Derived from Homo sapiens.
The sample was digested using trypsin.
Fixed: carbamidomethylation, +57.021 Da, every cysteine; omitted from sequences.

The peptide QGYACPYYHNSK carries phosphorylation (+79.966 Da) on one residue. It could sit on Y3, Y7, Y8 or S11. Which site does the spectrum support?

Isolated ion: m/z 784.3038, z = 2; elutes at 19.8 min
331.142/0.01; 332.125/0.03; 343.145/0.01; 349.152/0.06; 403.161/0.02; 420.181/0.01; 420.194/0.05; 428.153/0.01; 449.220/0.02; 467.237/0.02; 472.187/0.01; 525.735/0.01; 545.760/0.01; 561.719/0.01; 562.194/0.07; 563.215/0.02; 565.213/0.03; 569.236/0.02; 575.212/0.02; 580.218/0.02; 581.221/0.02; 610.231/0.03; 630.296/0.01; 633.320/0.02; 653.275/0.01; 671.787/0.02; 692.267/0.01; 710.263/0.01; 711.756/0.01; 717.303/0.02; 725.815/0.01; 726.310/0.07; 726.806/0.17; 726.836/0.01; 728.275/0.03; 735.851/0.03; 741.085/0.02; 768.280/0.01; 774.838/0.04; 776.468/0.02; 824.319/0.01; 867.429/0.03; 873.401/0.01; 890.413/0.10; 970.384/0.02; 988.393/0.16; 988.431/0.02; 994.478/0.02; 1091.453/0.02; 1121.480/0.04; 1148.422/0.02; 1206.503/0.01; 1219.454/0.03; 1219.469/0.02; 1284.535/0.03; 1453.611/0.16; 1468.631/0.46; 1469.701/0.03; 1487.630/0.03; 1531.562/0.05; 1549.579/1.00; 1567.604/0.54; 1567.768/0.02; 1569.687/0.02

Compatible with y3 at 428.153 and y4 at 565.213: S11. Not compatible: Y8. The assignment to S11 agrees with y3 at 428.153, y4 at 565.213 and y5 at 728.275, while the assignment to Y7 does not. For b3 at 349.152, y4 at 565.213 and y7 at 988.393, S11 gives a match and placement on Y3 gives none. The site turns out to be S11: QGYACPYYHNS[+79.9663]K.

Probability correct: 99%
Peak annotations: 331.142 [b3-18], 332.125 [b3-17], 349.152 [b3], 403.161 [b4-17], 428.153 [y3], 467.237 [y4-98], 565.213 [y4], 580.218 [b5], 610.231 [y9(2+)], 630.296 [y5-98], 710.263 [y5-18], 711.756 [y11-17(2+)], 728.275 [y5], 890.413 [y7-98], 970.384 [y7-18], 988.393 [y7], 1121.480 [y9-98], 1148.422 [y8], 1219.454 [y9], 1284.535 [y10-98], 1567.604 [precursor]